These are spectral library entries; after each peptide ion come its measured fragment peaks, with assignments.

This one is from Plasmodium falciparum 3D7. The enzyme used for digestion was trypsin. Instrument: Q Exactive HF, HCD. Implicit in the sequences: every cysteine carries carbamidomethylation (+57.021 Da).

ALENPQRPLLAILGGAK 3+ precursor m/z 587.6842
m/z:129.102; rel:23; ann:y1-H2O
m/z:130.086; rel:17; ann:y1-NH3
m/z:133.086; rel:5
m/z:136.076; rel:5
m/z:147.113; rel:28; ann:y1
m/z:157.134; rel:100; ann:a2
m/z:183.149; rel:7; ann:internal PL-CO
m/z:185.128; rel:45; ann:b2
m/z:187.144; rel:25
m/z:199.073; rel:4
m/z:199.181; rel:5
m/z:201.124; rel:9; ann:y2-NH3
m/z:211.144; rel:6; ann:internal PL
m/z:215.140; rel:11; ann:internal LE-CO
m/z:218.150; rel:11; ann:y2
m/z:226.082; rel:10; ann:internal EN-H2O
m/z:226.118; rel:5; ann:internal PQ
m/z:228.135; rel:5; ann:internal LGG
m/z:243.134; rel:7; ann:internal LE
m/z:244.092; rel:7; ann:internal EN
m/z:275.171; rel:14; ann:y3
m/z:299.171; rel:3; ann:internal LGGA
m/z:314.170; rel:5; ann:b3
m/z:332.194; rel:35; ann:y4
m/z:365.190; rel:4
m/z:382.219; rel:6; ann:internal PQR
m/z:388.743; rel:5
m/z:395.265; rel:4; ann:internal PLLA
m/z:445.278; rel:32; ann:y5
m/z:445.761; rel:4
m/z:496.265; rel:4; ann:internal NPQR
m/z:510.286; rel:5; ann:b9++
m/z:554.864; rel:5; ann:y11++
m/z:558.364; rel:9; ann:y6
m/z:618.898; rel:4; ann:y12++
m/z:625.303; rel:5
m/z:629.399; rel:12; ann:y7
m/z:658.908; rel:3; ann:y13-NH3++
m/z:659.406; rel:4; ann:y13-NH3++ 13C
m/z:667.420; rel:56; ann:y13++
m/z:715.934; rel:4; ann:y14-NH3++
m/z:724.442; rel:28; ann:y14++
m/z:742.483; rel:6; ann:y8
m/z:776.478; rel:8
m/z:779.955; rel:6; ann:y15-H2O++
m/z:780.457; rel:7; ann:y15-NH3++
m/z:788.962; rel:32; ann:y15++
m/z:794.454; rel:5
m/z:860.417; rel:8
m/z:889.570; rel:7
m/z:890.545; rel:8
m/z:891.530; rel:4
m/z:952.619; rel:12; ann:y10
m/z:961.505; rel:8
m/z:975.610; rel:4
m/z:1002.665; rel:4
m/z:1003.611; rel:6
m/z:1019.563; rel:8; ann:b9
m/z:1088.695; rel:3
m/z:1104.654; rel:5; ann:a10
m/z:1116.689; rel:7
m/z:1132.654; rel:7; ann:b10
m/z:1159.718; rel:4
m/z:1245.735; rel:4
Assignment confidence: 0.99